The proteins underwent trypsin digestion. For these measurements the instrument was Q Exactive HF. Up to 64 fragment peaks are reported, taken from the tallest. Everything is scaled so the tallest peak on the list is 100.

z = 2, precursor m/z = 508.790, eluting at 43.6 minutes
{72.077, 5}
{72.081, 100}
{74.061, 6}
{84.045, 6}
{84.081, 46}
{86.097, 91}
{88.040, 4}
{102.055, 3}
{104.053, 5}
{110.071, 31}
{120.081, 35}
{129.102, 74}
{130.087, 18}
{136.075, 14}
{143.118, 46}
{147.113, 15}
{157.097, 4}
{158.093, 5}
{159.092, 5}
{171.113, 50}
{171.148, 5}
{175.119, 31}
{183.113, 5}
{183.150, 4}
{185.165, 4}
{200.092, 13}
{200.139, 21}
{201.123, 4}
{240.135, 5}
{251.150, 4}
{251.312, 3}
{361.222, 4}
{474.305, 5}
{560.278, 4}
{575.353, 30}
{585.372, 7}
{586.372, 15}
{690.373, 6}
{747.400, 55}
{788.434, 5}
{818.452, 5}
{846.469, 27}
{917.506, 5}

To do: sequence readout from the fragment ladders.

Taking the precursor at m/z 508.790 with its charge of 2+, we get a neutral mass of 1015.565 Da.

y series, read from the C-terminus, beginning at water plus a proton (19.018):
y1 175.119: +156.101 = R
y3 361.222: +186.103 = a gap (could be S + V, in either order)
y4 474.305: +113.083 = L/I
y5 575.353: +101.048 = T
y6 690.373: +115.020 = D
y7 747.400: +57.027 = G
y8 846.469: +99.069 = V
y9 917.506: +71.037 = A
Delta (MH+ - last y): 99.07 = V

Partial sequence: VAVGDTL<186.103>R. Mass does not tell L from I, so L stands for either.

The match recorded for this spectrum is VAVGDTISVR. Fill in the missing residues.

- SV: calculated 186.100, observed 186.103
Whole peptide: calculated 1015.566 Da, measured 1015.565.

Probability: 99%
Peak assignments:
| m/z | ion |
|---|---|
| 175.119 | y1 |
| 361.222 | y3 |
| 474.305 | y4 |
| 575.353 | y5 |
| 690.373 | y6 |
| 747.400 | y7 |
| 846.469 | y8 |
| 917.506 | y9 |
| 171.113 | b2 |
| 158.093 | y1-NH3 |
| 143.118 | a2 |
| 129.102 | int. VG-CO |
| 157.097 | int. VG |
| 183.113 | int. IS-H2O |
| 201.123 | int. IS |
| 72.081 | immonium V |
| 74.061 | immonium T |
| 86.097 | immonium L/I |
| 88.040 | immonium D |